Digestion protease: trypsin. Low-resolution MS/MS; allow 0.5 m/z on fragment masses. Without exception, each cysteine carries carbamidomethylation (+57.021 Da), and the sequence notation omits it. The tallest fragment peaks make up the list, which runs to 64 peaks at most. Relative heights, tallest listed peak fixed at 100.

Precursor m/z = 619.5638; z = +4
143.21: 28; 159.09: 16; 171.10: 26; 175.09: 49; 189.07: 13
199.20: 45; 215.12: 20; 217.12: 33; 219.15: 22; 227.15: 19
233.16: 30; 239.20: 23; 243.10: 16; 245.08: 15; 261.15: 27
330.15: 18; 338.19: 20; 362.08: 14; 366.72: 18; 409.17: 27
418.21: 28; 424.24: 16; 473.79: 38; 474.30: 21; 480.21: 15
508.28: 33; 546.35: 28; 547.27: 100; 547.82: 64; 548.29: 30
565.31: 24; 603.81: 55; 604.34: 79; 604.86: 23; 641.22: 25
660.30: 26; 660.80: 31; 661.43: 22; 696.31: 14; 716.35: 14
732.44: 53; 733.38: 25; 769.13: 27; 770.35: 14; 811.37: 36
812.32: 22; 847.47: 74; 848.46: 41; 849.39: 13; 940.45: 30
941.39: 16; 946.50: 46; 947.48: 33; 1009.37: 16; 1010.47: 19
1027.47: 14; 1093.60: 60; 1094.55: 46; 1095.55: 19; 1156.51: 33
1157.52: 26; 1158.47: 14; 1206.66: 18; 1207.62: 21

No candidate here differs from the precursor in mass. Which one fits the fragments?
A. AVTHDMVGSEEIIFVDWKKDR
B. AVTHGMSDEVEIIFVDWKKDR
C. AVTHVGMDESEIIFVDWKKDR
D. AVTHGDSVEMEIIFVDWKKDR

Option C, AVTHVGMDESEIIFVDWKKDR. b and y ions matched: 21 for A, 22 for B, 25 for C and 21 for D.

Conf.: 99%
Peak annotations: [(143.21, "a2"), (159.09, "imm W"), (171.10, "b2"), (175.09, "y1"), (366.72, "y5^2+"), (409.17, "b4"), (418.21, "y3"), (424.24, "y6^2+"), (473.79, "y7^2+"), (508.28, "b5"), (546.35, "y4"), (547.27, "b6-18 or y8^2+"), (565.31, "b6"), (603.81, "y9^2+"), (660.80, "y10^2+"), (696.31, "b7"), (732.44, "y5"), (733.38, "y5 M+1"), (811.37, "b8"), (812.32, "b8 M+1"), (847.47, "y6"), (848.46, "y6 M+1"), (940.45, "b9"), (941.39, "b9 M+1"), (946.50, "y7"), (947.48, "y7 M+1"), (1027.47, "b10"), (1093.60, "y8"), (1094.55, "y8 M+1"), (1156.51, "b11"), (1157.52, "b11 M+1"), (1206.66, "y9")]